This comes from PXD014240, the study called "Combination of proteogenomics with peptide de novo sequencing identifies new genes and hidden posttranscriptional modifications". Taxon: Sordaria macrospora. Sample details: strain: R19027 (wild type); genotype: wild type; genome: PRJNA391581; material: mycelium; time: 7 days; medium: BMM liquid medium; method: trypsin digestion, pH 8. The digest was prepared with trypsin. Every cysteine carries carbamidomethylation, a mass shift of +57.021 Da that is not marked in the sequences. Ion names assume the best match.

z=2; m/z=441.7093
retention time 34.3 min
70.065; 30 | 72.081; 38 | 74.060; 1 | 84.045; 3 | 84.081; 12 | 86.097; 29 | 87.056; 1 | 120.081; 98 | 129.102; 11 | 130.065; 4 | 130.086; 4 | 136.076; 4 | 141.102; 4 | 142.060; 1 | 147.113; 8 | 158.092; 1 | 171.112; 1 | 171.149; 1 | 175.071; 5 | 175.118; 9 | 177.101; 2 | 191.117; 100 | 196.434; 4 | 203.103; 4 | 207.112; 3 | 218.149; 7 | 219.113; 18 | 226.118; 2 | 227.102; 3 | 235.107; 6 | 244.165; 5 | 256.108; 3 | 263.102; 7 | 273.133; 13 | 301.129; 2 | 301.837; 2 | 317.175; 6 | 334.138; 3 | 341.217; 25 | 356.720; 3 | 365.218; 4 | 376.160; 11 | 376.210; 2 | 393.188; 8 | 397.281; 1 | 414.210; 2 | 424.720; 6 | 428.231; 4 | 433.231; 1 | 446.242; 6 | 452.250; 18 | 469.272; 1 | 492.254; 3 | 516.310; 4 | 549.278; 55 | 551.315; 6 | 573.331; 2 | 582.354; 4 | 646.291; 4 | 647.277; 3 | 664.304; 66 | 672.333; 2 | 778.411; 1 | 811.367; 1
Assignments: 72.081 Imm-V; 120.081 Imm-F; 158.092 y1-NH3; 175.118 y1; 191.117 a2; 219.113 b2; 235.107 FD-CO internal; 263.102 FD internal; 334.138 b3; 376.160 y2-NH3; 393.188 y2; 492.254 y3; 549.278 y4; 646.291 y5-H2O; 647.277 y5-NH3; 664.304 y5; 811.367 y6
Peptide call: AFDGVW[Dioxidation]R (90%)
Modified residues: dioxidation on W6
Mass error: +1.0 ppm
Explained intensity: 62%
Backbone bonds with an ion: 6 of 6
Residues whose order the peaks leave open: none